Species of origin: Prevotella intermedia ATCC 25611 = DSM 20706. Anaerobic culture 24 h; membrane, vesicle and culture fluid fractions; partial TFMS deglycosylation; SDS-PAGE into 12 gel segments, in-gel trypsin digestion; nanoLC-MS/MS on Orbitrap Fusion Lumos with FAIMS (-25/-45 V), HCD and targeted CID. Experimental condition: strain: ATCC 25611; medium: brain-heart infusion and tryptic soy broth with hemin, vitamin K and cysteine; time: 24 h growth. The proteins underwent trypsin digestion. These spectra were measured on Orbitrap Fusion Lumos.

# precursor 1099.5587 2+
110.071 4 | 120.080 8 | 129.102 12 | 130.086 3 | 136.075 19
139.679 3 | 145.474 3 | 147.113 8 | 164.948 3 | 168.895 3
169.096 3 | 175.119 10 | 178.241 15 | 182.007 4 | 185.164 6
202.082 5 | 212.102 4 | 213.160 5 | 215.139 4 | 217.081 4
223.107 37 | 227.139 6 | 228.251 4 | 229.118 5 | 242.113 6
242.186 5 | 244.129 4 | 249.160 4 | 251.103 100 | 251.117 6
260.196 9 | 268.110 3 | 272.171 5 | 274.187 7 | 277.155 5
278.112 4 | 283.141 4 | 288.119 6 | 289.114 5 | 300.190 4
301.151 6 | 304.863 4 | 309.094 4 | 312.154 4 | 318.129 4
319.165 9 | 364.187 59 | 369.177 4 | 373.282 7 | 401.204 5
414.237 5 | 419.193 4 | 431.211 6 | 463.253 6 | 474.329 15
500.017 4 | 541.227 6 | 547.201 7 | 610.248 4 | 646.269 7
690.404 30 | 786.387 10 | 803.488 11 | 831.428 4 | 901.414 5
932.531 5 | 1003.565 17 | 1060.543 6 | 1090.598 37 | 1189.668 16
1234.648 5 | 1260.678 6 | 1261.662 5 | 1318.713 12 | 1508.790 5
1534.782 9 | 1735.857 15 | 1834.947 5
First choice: SYIVSNSEEVSAEISETLIK
Certainty: almost certain, 99%
Molecular formula: C95H156N22O37
Theoretical neutral mass: 2197.1002 Da
Cleavages seen: 15 of 19
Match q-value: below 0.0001
Stretches of unproven order: S1-Y2, S5-N6, S7-E8, S15-E16
Ions assigned: 251.103 [b2], 364.187 [b3], 223.107 [a2], 1090.598 [y10], 690.404 [y6], 136.075 [Y immonium], 1003.565 [y9], 1189.668 [y11], 474.329 [y4], 1735.857 [y16], 1318.713 [y12], 129.102 [y1-H2O], 803.488 [y7], 1534.782 [y14], 260.196 [y2], 147.113 [y1], 373.282 [y3], 431.211 [int. ISET], 288.119 [int. SAE], 463.253 [b4], 301.151 [int. VSN], 185.164 [int. IV-CO], 932.531 [y8], 229.118 [int. EV], 401.204 [int. SAEI], 202.082 [int. SN], 277.155 [int. YI], 289.114 [int. SNS], 1834.947 [y17], 242.186 [y2-H2O], 414.237 [int. IVSN], 213.160 [int. IV], 215.139 [int. TL], 318.129 [int. SET], 283.141 [int. VSN-H2O], 249.160 [int. YI-CO], 217.081 [int. SE], 300.190 [int. IVS], 130.086 [y1-NH3]